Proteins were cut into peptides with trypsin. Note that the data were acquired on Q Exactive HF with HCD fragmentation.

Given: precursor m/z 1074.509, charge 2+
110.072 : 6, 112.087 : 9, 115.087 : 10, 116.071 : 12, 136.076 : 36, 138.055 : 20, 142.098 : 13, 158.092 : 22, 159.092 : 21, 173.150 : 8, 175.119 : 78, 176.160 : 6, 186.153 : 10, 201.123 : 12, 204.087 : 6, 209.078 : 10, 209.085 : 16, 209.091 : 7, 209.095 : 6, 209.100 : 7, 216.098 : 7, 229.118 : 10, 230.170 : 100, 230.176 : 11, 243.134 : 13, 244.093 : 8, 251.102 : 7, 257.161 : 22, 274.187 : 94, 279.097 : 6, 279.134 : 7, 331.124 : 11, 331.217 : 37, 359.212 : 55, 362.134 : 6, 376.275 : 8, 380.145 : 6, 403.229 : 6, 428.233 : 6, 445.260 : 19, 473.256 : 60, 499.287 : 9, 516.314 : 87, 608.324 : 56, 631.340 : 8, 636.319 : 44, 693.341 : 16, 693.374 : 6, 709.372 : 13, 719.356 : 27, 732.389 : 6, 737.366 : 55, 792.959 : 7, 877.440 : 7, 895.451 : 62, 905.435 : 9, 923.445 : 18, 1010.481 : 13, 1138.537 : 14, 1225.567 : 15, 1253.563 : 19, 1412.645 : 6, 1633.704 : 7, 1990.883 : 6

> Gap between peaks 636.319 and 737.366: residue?
Observed 101.047, residue mass 101.048, matched to threonine (T).

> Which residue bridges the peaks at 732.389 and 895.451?
The match is tyrosine (Y): gap 163.062, residue mass 163.063.

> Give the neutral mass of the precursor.
2147.003 Da [(m/z − 1.00728) × 2].

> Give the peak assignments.
230.170 cleaved tag
274.187 y2
516.314 y4
175.119 y1
895.451 y7
473.256 b2
608.324 a3
359.212 b1
737.366 b4
636.319 b3
331.217 a1
136.076 imm Y
719.356 b4-H2O
158.092 y1-NH3
257.161 y2-NH3
159.092 imm W
1253.563 b8
445.260 a2
923.445 b5
1225.567 y10
1138.537 b7
243.134 internal LE
1010.481 b6
709.372 a4
201.123 internal DL-CO
331.124 internal SQD
229.118 internal DL
905.435 b5-H2O
499.287 y4-NH3
112.087 imm R-NH3
244.093 internal QD
631.340 y5
251.102 internal DY-CO
877.440 y7-H2O
216.098 internal SQ
279.097 internal DY
380.145 internal DYT
403.229 y3
732.389 y6
362.134 internal DYT-H2O

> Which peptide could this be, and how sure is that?
(+229.16)-ENYTWSQDYTDLEVR (very high)

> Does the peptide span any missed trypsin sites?
No, none.

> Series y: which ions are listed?
y1, y2, y3, y4, y5, y6, y7 and y10.

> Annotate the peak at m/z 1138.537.
m/z 1138.537 is identified as b7, representing the first 7 residues (ENYTWSQ), charge 1+.